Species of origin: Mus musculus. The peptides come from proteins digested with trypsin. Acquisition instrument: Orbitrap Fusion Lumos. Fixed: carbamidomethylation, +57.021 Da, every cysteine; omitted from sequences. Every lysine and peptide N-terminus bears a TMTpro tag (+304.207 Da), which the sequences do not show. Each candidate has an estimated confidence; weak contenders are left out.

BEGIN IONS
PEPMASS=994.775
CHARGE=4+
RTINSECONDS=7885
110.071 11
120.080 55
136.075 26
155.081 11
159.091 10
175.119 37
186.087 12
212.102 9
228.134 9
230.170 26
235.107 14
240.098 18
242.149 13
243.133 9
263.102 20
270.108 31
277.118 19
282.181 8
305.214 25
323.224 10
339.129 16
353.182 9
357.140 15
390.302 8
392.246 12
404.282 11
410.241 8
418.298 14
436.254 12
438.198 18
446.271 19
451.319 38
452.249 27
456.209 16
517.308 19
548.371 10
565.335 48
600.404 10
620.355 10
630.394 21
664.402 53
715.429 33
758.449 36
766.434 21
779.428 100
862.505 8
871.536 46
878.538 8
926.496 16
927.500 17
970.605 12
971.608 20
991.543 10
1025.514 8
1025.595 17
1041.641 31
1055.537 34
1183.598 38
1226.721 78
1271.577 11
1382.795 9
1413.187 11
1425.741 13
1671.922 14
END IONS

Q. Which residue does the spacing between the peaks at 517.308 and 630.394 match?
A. The residue mass of leucine or isoleucine (L/I) is 113.084, which matches the gap of 113.086.

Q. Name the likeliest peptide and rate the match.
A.
* M(+15.99)LVDFEQLQPGDSVIQNASNSGVGQAVIQIASALR	very high, 99%

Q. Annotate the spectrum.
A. 120.080 = imm F, 155.081 = PG internal, 175.119 = y1, 186.087 = NA internal, 235.107 = DF-CO internal, 242.149 = QL internal, 263.102 = DF internal, 270.108 = PGD internal, 277.118 = FE internal, 305.214 = whole tag, 357.140 = PGDS internal, 446.271 = y4, 452.249 = b1, 456.209 = PGDSV internal, 517.308 = y5, 565.335 = b2, 600.404 = b3-CH4SO, 630.394 = y6, 664.402 = b3, 715.429 = b4-CH4SO, 758.449 = y7, 779.428 = b4, 871.536 = y8, 926.496 = b5, 927.500 = b5 isotope, 970.605 = y9, 991.543 = b6-CH4SO, 1041.641 = y10, 1055.537 = b6, 1183.598 = b7, 1226.721 = y12

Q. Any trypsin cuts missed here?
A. The peptide contains none.

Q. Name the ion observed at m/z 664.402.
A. The ion b3 accounts for m/z 664.402: the first 3 residues (MLV), charge 1+.

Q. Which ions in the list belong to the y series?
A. y1, y4, y5, y6, y7, y8, y9, y10 and y12.

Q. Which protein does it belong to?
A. Enoyl-[acyl-carrier-protein] reductase, mitochondrial (Mecr, Q9DCS3), residues 174 to 208.